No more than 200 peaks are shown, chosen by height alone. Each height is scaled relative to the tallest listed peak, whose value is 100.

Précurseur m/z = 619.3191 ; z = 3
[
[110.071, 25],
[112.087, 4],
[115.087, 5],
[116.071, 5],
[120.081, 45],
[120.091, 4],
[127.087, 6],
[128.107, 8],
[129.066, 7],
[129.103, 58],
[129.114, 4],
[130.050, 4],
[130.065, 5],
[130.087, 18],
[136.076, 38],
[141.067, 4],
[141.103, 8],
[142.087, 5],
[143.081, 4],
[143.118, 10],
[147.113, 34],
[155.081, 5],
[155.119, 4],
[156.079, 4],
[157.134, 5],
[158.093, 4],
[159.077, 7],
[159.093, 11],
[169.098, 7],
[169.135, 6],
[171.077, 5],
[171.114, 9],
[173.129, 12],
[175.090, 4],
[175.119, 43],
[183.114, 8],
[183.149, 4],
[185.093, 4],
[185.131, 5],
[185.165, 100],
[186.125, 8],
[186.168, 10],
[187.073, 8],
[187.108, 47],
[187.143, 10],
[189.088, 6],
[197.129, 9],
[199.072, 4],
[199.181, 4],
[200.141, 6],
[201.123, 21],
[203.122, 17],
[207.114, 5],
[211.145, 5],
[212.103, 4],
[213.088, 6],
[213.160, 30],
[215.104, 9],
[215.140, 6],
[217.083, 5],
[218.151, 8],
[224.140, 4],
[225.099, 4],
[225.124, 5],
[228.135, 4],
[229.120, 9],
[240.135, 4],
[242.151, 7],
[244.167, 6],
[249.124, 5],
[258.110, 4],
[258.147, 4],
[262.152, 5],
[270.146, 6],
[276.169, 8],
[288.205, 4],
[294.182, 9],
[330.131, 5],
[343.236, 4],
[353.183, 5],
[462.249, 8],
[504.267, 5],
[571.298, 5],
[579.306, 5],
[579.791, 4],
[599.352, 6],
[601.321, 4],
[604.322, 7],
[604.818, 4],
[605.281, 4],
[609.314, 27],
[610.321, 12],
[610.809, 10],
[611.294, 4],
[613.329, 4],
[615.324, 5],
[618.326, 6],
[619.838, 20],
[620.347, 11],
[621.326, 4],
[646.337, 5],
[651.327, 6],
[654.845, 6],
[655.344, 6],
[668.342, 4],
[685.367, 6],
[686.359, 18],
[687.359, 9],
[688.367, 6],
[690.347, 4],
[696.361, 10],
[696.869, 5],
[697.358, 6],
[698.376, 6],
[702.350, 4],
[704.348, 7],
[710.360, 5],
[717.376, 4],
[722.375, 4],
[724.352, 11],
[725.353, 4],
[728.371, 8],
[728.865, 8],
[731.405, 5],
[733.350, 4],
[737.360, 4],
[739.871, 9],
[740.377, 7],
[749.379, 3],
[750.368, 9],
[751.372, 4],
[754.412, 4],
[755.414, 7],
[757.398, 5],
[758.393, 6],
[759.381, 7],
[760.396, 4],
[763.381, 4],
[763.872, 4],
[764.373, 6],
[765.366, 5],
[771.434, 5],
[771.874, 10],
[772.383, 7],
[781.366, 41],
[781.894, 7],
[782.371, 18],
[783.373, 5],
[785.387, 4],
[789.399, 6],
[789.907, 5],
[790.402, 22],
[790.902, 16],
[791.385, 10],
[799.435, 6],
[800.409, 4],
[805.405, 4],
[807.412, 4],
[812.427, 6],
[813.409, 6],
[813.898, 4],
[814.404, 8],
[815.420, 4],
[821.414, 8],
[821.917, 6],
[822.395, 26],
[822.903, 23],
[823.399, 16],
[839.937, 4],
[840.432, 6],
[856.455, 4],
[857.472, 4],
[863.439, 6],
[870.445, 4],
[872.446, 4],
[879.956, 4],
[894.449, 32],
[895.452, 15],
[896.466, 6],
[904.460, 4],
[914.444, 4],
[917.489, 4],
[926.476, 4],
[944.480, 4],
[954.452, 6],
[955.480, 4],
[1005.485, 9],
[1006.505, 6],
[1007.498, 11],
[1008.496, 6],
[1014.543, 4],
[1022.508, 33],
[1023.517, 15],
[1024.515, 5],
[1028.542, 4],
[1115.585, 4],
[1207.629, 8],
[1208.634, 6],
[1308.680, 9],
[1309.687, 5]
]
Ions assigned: a2+ (185.165), immonium F (120.081), y1+ (175.119), y6+ (781.366), y8+ (1022.508), y7+ (894.449), b2+ (213.160), y4+ (609.314), y13++ (822.395), y13++ isotope (822.903), y13-CH4SO++ (790.402), y6+ isotope (782.371), y13++ 2nd isotope (823.399), y13-CH4SO++ isotope (790.902), y7+ isotope (895.452), y8+ isotope (1023.517), y4+ isotope (610.321), y5+ (724.352), immonium W (159.093), a2+ isotope (186.168), y12++ (771.874), y11-CH4SO++ (696.361), y12-CH4SO++ (739.871), y8-NH3+ (1005.485), y10+ (1308.680), y11++ (728.371), y3+ (462.249), y2+ (276.169), y9+ (1207.629), y13-NH3++ isotope (814.404), y9++ (604.322), b13-H2O++ (781.894), y12-CH4SO++ isotope (740.377), y10++ (654.845), y10++ isotope (655.344), y9+ isotope (1208.634), y8+ 2nd isotope (1024.515), y11-CH4SO++ isotope (696.869), y10-NH3++ (646.337), b11-H2O++ (615.324), y6+ 2nd isotope (783.373), y10+ isotope (1309.687), y1-NH3+ (158.093), y13-NH3++ (813.898), b10-NH3+ (1115.585), immonium R (129.114), y5+ isotope (725.353), immonium R-NH3 (112.087), b8-H2O+ (944.480)
Likeliest peptide: LVTSM[Oxidation]TK[Carbamidomethyl]QLGDFWTR (90%)
PTMs: oxidation on M5 and carbamidomethylation on K7
Error: +3.0 ppm
Matched intensity: 40%
Bonds covered: 13 of 14
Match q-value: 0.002
Organism: Homo sapiens
Observed mass: 1854.935 Da

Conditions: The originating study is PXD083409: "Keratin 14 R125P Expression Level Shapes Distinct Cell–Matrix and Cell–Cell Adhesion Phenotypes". The sample was sourced from Homo sapiens. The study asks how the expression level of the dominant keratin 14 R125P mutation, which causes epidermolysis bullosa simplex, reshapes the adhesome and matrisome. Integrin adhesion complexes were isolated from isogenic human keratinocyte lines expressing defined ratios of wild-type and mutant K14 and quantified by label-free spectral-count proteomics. Cells grown 72 h, crosslinked with DTBP, lysed in RIPA, cell bodies washed off, adhesion complexes scraped, acetone-precipitated, in-gel trypsin digested; nanoLC-MS/MS (UltiMate 3000, Q Exactive HF, 60 min gradient), Mascot/Scaffold spectral counting. Experimental condition: material: integrin adhesion complexes from keratinocytes; time: 72 h culture; extract: DTBP-crosslinked integrin adhesion complex isolation, in-gel trypsin digestion. Protease: trypsin. The measurements were made on Q Exactive HF.